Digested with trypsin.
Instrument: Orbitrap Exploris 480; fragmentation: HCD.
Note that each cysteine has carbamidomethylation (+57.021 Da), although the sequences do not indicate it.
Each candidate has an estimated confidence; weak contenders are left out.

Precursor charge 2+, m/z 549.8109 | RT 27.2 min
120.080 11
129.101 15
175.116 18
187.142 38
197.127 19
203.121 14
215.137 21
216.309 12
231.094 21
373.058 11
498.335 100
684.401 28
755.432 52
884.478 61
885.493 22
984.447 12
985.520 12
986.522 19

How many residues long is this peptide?
It has 10 residues.

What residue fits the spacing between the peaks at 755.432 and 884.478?
The difference is 129.046, which corresponds to glutamate (E), residue mass 129.043.

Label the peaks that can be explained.
175.116 -> y1 +R; 498.335 -> y4 +PII; 684.401 -> y6 +AD; 755.432 -> y7 +A; 884.478 -> y8 +E; 985.520 -> y9 +T; 215.137 -> b2 +LT; 197.127 -> b2-H2O; 187.142 -> a2; 231.094 -> int TE

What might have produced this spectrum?
  LTEAADPIIR: 0.99

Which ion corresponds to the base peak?
Identity of m/z 498.335: y4 - the last 4 residues (PIIR), charge 1+.

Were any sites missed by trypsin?
None present.

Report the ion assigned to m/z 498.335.
The peak at m/z 498.335 is the ion y4, which here means the last 4 residues (PIIR), charge 1+.